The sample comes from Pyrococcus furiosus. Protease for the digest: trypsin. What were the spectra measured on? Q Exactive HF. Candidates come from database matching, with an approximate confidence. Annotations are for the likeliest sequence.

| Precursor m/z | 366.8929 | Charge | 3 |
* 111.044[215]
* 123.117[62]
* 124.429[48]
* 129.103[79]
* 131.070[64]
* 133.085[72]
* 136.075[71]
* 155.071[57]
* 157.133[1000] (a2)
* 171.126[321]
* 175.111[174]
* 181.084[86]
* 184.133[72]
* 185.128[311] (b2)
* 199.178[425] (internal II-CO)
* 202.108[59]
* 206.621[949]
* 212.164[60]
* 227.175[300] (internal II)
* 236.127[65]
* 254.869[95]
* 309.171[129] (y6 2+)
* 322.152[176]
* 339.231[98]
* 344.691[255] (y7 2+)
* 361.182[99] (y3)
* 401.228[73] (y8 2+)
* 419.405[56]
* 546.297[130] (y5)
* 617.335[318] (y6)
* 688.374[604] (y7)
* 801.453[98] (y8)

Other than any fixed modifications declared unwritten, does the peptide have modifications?
No reportable modification.

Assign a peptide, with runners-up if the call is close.
AIILAAGKGER 99%

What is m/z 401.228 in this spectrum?
It is y8 2+ at m/z 401.228: the last 8 residues (LAAGKGER), charge 2+.